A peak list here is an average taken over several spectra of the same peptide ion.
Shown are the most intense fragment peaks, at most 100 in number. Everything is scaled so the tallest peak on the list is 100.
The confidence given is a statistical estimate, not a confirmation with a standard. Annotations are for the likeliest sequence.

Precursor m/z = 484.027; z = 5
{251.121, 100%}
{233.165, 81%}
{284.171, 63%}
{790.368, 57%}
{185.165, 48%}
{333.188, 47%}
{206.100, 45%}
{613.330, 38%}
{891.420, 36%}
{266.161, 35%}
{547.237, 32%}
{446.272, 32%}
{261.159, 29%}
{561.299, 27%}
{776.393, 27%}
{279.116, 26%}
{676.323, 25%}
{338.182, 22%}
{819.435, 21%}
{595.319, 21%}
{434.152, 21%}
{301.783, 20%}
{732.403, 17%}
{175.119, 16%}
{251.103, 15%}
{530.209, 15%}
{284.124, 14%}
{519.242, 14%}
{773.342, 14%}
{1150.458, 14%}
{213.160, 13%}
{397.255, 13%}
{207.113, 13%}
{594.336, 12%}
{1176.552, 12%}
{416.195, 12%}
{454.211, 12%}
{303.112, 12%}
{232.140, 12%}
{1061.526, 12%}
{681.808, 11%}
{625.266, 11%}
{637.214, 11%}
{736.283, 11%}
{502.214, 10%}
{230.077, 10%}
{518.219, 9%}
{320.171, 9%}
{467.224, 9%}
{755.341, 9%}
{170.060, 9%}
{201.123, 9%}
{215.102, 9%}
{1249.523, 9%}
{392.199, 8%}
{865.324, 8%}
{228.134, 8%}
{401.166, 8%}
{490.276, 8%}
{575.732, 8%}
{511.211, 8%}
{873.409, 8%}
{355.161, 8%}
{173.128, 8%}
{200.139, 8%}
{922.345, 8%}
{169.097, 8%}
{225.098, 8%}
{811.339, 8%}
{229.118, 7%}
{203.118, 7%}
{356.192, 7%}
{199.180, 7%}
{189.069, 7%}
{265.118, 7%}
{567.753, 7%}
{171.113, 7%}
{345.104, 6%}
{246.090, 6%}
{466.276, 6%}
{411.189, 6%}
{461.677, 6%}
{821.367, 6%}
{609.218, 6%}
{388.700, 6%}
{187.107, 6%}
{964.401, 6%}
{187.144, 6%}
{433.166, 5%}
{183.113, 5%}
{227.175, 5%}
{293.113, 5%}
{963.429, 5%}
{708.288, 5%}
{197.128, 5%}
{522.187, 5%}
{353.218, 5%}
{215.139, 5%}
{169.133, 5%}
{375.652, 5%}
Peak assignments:
mz,ion
284.171,y2 +HK
397.255,y3 +L
613.330,y5 +ES
776.393,y6 +Y
388.700,y6²⁺
891.420,y7 +D
1061.526,y9 +GL
1176.552,y10 +D
963.429,y16²⁺
279.116,b2 +MF
392.199,b3 +L
266.161,y2-H2O
466.276,y4-H2O
595.319,y5-H2O
873.409,y7-H2O
251.121,a2
320.171,int SLH-H2O
338.182,int SLH
401.166,int DGLD
467.224,int ESLH
522.187,int SHC[Carbamidomethyl]H
Best candidate: MFLVDSHC[Carbamidomethyl]HLDGLDYESLHK - 99%
PTMs: carbamidomethylation on C8 | Formula: C106H158N28O33S2 | Theoretical neutral mass: 2415.0988 Da | Matched intensity: 31% | Backbone bonds with an ion: 10 of 19 | Source protein: Uncharacterized metal-dependent hydrolase YcfH (ycfH, P0AFQ7) | Protein's organism: Escherichia coli

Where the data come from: Sample origin: Escherichia coli. The fragments were produced by HCD.